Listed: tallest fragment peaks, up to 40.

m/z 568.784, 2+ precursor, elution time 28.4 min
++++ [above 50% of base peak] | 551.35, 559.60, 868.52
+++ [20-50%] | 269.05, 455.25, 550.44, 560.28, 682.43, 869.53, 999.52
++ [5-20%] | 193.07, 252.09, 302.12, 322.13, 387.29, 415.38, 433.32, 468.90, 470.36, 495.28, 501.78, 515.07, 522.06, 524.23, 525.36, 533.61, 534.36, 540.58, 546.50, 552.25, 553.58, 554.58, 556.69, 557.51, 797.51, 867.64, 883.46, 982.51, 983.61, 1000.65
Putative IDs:
  HMADNISNVK[+8.0142] (99%)
Matched intensity: 67%
Cleavages seen: 6 of 9
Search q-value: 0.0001
From protein: 3-hexulose-6-phosphate synthase (SAV0570, Q99W39)
Location: 46-55
Protein's organism: Staphylococcus aureus
Assignments:
252.09 b2-17
269.05 b2
322.13 b3-18
455.25 b4 or y4
550.44 y5-18
551.35 b5-18 or y5-17
559.60 parent-18^2+
682.43 y6
797.51 y7
868.52 y8
869.53 y8 M+1
883.46 b8
982.51 b9
983.61 b9 M+1
999.52 y9
1000.65 y9 M+1

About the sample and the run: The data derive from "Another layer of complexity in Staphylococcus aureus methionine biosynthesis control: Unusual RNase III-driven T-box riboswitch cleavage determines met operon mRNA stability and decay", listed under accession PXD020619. The sample material stems from Staphylococcus aureus subsp. aureus str. Newman. Digestion: trypsin. Tandem mass spectra were obtained by CID. Fragment m/z values are accurate only to about 0.5.